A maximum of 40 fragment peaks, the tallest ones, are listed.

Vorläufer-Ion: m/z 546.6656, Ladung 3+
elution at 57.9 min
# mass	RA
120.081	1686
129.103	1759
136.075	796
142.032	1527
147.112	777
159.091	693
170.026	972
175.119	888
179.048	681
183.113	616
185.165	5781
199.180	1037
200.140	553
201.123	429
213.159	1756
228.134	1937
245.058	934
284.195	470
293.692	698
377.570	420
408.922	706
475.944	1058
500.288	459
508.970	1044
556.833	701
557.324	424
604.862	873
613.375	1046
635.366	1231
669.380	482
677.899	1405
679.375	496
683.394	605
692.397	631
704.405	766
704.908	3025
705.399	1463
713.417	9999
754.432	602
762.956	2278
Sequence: LVAELLGRAEAARLR
Match confidence: almost certain
Competing matches: none
Elemental formula: C71H128N24O20; Monoisotopic mass: 1636.9737 Da; Cleavages seen: 8 of 14; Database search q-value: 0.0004
Ions assigned: 175.119 y(1), 293.692 y(5)^2, 500.288 y(9)^2, 556.833 y(10)^2, 613.375 y(11)^2, 677.899 y(12)^2, 713.417 y(13)^2, 475.944 y(13)^3, 762.956 y(14)^2, 508.970 y(14)^3, 213.159 b(2), 284.195 b(3), 604.862 y(11)-NH3^2, 669.380 y(12)-NH3^2, 704.405 y(13)-H2O^2, 704.908 y(13)-NH3^2, 754.432 y(14)-NH3^2, 185.165 a(2)

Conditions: Sample species: Mus musculus. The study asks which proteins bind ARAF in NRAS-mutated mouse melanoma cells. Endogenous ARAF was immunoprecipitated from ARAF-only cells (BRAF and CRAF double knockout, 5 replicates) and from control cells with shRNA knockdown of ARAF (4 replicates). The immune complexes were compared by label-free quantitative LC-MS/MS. The protease used was trypsin. Instrument = Q Exactive HF-X; fragmentation = HCD.